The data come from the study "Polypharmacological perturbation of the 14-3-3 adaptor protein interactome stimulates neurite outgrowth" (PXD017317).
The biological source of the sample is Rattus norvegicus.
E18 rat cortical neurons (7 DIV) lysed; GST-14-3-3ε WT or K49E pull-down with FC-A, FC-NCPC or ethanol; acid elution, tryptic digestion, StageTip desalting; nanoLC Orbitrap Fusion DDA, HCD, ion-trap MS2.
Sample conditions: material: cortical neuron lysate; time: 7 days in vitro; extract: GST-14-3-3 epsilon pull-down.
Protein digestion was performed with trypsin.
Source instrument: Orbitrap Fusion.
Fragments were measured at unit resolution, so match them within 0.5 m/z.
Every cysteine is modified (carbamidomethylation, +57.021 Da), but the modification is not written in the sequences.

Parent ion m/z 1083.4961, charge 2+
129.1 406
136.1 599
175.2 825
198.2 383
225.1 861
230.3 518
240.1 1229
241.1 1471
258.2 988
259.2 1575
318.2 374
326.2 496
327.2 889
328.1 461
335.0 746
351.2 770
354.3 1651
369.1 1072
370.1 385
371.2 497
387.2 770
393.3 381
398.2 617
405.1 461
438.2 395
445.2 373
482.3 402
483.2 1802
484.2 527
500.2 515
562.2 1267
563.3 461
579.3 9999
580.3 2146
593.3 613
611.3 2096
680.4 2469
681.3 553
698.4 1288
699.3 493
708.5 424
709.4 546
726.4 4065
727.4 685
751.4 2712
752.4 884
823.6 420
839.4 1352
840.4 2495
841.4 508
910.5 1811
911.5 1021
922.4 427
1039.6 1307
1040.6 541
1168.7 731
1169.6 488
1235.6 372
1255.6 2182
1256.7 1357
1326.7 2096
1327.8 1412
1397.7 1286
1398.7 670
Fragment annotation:
175.2 y1+
482.3 y3+
579.3 y4+
726.4 y5+
839.4 y6+
910.5 y7+
1039.6 y8+
1168.7 y9+
1255.6 y10+
1326.7 y11+
1397.7 y12+
225.1 b2+
354.3 b3+
483.2 b4+
611.3 b5+
698.4 b6+
840.4 b8+
911.5 b9+
318.2 y2-NH3+
708.5 y5-H2O+
709.4 y5-NH3+
593.3 b5-H2O+
680.4 b6-H2O+
751.4 b7-H2O+
326.2 a3+
484.2 b4+ isotope
580.3 y4+ isotope
699.3 b6+ isotope
727.4 y5+ isotope
841.4 b8+ isotope
1040.6 y8+ isotope
1169.6 y9+ isotope
1256.7 y10+ isotope
1327.8 y11+ isotope
1398.7 y12+ isotope
Sequence: (-17.03)-QLEEQSAAASEEALFPFCR - confident
Mods: cyclisation to pyroglutamate on the N-terminus
Formula: C94H140N24O33S
Calculated mass: 2164.9735 Da
Precursor error: +1.9 ppm
Precursor neutral mass: 2164.978 Da